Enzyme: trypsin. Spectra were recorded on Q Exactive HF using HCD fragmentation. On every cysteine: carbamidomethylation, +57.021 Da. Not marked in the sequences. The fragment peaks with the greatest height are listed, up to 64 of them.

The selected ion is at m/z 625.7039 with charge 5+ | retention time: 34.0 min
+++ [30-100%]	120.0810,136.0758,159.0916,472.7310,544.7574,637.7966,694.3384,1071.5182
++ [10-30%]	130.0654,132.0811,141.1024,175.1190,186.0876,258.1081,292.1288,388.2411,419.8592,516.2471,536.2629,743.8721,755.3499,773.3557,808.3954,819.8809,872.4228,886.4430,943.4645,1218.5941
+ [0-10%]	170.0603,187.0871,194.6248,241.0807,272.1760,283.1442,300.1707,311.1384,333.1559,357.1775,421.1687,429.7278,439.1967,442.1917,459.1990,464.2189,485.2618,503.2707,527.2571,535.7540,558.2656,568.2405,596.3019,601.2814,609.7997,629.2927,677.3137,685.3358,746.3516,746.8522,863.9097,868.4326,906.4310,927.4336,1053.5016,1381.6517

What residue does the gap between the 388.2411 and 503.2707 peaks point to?
The peaks are 115.0296 apart, matching aspartate (D) with residue mass 115.0269.

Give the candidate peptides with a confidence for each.
FSSHVGGTLGQFYQEVLWGSPAASDDGRR [firm]

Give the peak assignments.
* 175.1190 = y1
* 388.2411 = y3
* 194.6248 = y3++
* 503.2707 = y4
* 472.7310 = y9++
* 516.2471 = y10++
* 544.7574 = y11++
* 637.7966 = y12++
* 694.3384 = y13++
* 743.8721 = y14++
* 808.3954 = y15++
* 872.4228 = y16++
* 685.3358 = y18+++
* 459.1990 = b4
* 558.2656 = b5
* 773.3557 = b8
* 886.4430 = b9
* 943.4645 = b10
* 1071.5182 = b11
* 536.2629 = b11++
* 1218.5941 = b12
* 609.7997 = b12++
* 1381.6517 = b13
* 819.8809 = b15++
* 485.2618 = y4-H2O
* 927.4336 = y9-NH3
* 464.2189 = y9-NH3++
* 535.7540 = y11-H2O++
* 863.9097 = y16-NH3++
* 868.4326 = b9-H2O
* 1053.5016 = b11-H2O
* 527.2571 = b11-H2O++
* 601.2814 = b12-NH3++
* 746.3516 = b14-H2O++
* 746.8522 = b14-NH3++
* 186.0876 = internal-GQ
* 258.1081 = internal-QE
* 272.1760 = internal-LW-CO
* 283.1442 = internal-FY-CO
* 292.1288 = internal-YQ
* 300.1707 = internal-LW
* 311.1384 = internal-FY
* 333.1559 = internal-GQF
* 357.1775 = internal-QEV
* 421.1687 = internal-YQE
* 439.1967 = internal-QFY
* 442.1917 = internal-PAASD
* 568.2405 = internal-FYQE
* 120.0810 = Imm-F
* 136.0758 = Imm-Y
* 159.0916 = Imm-W

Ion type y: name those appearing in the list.
y1, y3, y4, y9, y10, y11, y12, y13, y14, y15, y16 and y18.

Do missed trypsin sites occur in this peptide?
No cut occurred after R28, so the count is 1.